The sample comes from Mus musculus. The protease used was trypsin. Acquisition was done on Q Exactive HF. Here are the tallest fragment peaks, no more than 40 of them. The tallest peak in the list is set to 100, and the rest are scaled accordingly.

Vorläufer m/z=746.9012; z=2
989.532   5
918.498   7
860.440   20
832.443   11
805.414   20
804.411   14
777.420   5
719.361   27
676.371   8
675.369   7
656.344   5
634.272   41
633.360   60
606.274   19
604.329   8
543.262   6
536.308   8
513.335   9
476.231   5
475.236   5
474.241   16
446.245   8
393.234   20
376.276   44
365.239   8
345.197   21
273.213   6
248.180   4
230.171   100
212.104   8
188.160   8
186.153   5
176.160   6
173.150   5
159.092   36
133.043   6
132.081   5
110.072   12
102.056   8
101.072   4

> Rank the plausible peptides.
(tmt)-DEC(cam)LLPC(cam)K(tmt) (very strong)

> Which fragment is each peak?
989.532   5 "unassigned"
918.498   7 "unassigned"
860.440   20 "b5"
832.443   11 "a5"
805.414   20 "unassigned"
804.411   14 "unassigned"
777.420   5 "unassigned"
719.361   27 "unassigned"
676.371   8 "unassigned"
675.369   7 "unassigned"
656.344   5 "unassigned"
634.272   41 "b3"
633.360   60 "y3"
606.274   19 "a3"
604.329   8 "unassigned"
543.262   6 "unassigned"
536.308   8 "y2"
513.335   9 "unassigned"
476.231   5 "unassigned"
475.236   5 "unassigned"
474.241   16 "b2"
446.245   8 "a2"
393.234   20 "unassigned"
376.276   44 "y1"
365.239   8 "unassigned"
345.197   21 "b1"
273.213   6 "unassigned"
248.180   4 "unassigned"
230.171   100 "cleaved tag"
212.104   8 "unassigned"
188.160   8 "unassigned"
186.153   5 "unassigned"
176.160   6 "unassigned"
173.150   5 "unassigned"
159.092   36 "unassigned"
133.043   6 "C(cam) immonium"
132.081   5 "unassigned"
110.072   12 "unassigned"
102.056   8 "E immonium"
101.072   4 "unassigned"

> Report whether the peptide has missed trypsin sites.
No missed cleavages.